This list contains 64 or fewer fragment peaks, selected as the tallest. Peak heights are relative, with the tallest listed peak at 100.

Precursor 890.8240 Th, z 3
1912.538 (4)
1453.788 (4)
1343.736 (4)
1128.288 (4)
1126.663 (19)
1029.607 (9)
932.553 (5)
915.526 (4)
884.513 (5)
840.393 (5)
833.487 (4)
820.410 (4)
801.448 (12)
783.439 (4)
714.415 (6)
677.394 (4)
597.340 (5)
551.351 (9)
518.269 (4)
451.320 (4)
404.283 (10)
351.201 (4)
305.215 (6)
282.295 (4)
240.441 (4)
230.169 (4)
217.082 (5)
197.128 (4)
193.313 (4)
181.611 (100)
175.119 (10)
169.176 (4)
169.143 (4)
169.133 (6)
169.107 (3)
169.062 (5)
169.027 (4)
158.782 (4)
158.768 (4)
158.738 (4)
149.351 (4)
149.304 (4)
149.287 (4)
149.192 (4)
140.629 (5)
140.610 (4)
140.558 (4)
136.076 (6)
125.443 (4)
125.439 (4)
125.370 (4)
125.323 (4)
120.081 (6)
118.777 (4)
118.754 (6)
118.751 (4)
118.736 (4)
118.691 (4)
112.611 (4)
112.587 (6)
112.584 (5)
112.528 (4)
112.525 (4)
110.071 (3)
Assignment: [TMTpro]-VFYSITGQGADTPPVGVFIIER - highly likely, 90%
Modifications: a TMTpro tag on the N-terminus
Chemical formula: C118[13C]7H193N27[15N]2O35
Matched intensity: 30%
Cleavages seen: 10 of 21
Neutral mass: 2669.450 Da
Stretches of unproven order: I5-T12, G16-V17, F18-E21
Interpreted peaks: 120.081 [imm(F)], 136.076 [imm(Y)], 175.119 [y1], 305.215 [cleaved tag], 351.201 [int PPVG], 404.283 [b1], 551.351 [b2], 597.340 [int PPVGVF], 677.394 [y5], 714.415 [b3], 783.439 [b4-18], 801.448 [b4], 833.487 [y7], 915.526 [y8-17], 932.553 [y8], 1029.607 [y9], 1126.663 [y10]

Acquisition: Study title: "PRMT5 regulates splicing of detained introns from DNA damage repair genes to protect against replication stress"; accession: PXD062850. The sample was taken from Homo sapiens. Experimental condition: material: Merkel cell carcinoma cells. The digest was prepared with trypsin. Run on Orbitrap Eclipse, fragmented with HCD.